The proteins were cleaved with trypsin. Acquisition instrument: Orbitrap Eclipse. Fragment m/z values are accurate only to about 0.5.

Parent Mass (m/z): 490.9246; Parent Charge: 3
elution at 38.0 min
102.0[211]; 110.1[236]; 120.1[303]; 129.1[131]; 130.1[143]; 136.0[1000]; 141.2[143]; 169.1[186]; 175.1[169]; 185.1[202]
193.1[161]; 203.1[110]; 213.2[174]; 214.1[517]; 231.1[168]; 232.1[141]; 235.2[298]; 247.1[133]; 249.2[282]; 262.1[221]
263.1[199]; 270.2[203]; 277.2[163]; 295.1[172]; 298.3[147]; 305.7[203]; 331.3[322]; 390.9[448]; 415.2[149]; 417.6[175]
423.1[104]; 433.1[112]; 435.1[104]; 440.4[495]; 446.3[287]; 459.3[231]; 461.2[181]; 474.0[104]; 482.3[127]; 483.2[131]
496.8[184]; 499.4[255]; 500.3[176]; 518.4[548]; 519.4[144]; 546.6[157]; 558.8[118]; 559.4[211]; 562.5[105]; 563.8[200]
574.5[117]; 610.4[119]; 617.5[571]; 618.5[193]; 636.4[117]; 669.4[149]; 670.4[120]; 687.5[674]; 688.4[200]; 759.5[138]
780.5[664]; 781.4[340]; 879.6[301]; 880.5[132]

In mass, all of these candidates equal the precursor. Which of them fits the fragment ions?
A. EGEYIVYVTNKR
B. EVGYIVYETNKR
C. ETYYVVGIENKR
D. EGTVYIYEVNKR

The answer is A.

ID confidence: high, 99%
Labelled peaks: immonium Y = 136.0, y(6) = 780.5, y(5) = 617.5, y(4) = 518.4, y(7)^2 = 440.4, y(6)^2 = 390.9, y(6) iso1 = 781.4, y(7) = 879.6, y(5) iso1 = 618.5, b(2)-H2O = 169.1, y(8)^2 = 496.8, b(4)-H2O = 461.2, y(1) = 175.1, b(3)-H2O = 298.3, y(4) iso1 = 519.4, y(7) iso1 = 880.5